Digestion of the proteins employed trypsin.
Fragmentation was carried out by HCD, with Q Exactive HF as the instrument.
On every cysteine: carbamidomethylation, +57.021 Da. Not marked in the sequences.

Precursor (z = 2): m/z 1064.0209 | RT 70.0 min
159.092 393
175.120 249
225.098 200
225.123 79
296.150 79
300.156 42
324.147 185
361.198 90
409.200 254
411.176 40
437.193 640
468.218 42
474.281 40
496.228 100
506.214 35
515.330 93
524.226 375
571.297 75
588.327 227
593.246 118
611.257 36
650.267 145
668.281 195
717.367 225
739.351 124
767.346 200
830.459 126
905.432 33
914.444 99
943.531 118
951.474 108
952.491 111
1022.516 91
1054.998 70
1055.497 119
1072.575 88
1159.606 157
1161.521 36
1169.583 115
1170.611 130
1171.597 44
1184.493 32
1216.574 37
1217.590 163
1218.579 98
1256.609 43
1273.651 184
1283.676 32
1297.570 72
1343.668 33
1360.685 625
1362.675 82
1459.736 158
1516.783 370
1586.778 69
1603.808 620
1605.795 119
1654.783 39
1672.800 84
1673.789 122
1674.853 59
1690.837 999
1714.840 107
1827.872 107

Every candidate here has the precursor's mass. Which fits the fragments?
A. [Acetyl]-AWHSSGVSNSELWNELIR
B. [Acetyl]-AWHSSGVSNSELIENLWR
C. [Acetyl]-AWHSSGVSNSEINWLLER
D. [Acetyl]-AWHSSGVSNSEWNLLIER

Option B: [Acetyl]-AWHSSGVSNSELIENLWR. The matched b and y ions number 20 for A, 24 for B, 20 for C and 18 for D.

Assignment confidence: 0.99
Ion assignments: {"y1": 175.120, "y2": 361.198, "y3": 474.281, "y4": 588.327, "y5": 717.367, "y6": 830.459, "y7": 943.531, "y8": 1072.575, "y9": 1159.606, "y10": 1273.651, "y11": 1360.685, "y12": 1459.736, "y13": 1516.783, "y14": 1603.808, "y15": 1690.837, "y16": 1827.872, "y16^2": 914.444, "b3": 437.193, "b4": 524.226, "b5": 611.257, "b6": 668.281, "b7": 767.346, "b11": 1184.493, "b12": 1297.570, "y4-NH3": 571.297, "y10-NH3": 1256.609, "y11-NH3": 1343.668, "y14-NH3": 1586.778, "y15-NH3": 1673.789, "y16-H2O^2": 905.432, "b4-H2O": 506.214, "b5-H2O": 593.246, "b6-H2O": 650.267, "a3": 409.200, "a4": 496.228, "a7": 739.351, "precursor-H2O^2": 1054.998, "precursor-NH3^2": 1055.497, "int HS": 225.098, "int WH-CO": 296.150, "int WH": 324.147, "int WHS": 411.176, "Imm-W": 159.092}